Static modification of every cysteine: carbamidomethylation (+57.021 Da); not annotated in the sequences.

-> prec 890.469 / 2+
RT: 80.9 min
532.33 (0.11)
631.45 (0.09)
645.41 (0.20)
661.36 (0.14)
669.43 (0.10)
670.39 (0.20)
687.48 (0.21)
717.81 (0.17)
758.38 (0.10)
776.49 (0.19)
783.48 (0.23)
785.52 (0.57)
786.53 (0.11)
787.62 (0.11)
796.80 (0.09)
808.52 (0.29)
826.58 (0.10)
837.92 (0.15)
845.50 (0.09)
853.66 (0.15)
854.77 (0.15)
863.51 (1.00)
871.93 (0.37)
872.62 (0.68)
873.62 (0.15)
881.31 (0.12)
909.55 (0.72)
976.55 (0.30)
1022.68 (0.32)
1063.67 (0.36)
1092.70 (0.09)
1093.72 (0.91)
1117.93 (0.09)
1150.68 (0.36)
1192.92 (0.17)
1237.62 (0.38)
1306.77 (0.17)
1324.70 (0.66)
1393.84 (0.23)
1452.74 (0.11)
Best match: STVVSNVAITYAQAGYK[Label:13C(6)15N(2)]
Estimated probability: 99%
Modified residues: a heavy SILAC label on K17 | Monoisotopic mass: 1778.9294 Da | Bond coverage: 8 of 16 | From protein: non-specific protein-tyrosine kinase (capB, A0A0H3K5M2) | Order not shown by the fragments: S1-T2, N6-V7, A12-K17
Fragment annotation:
- y6, 645.41
- b7-H2O, 669.43
- b7-NH3, 670.39
- b7, 687.48
- b8, 758.38
- y15^2, 796.80
- y7, 808.52
- b9-H2O, 853.66
- y8, 909.55
- y9, 1022.68
- y10, 1093.72
- y12, 1306.77
- y13, 1393.84

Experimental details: Species sampled: Staphylococcus aureus subsp. aureus str. Newman. The peptides come from proteins digested with trypsin. Fragmentation used: CID. Fragments were measured at unit resolution, so match them within 0.5 m/z.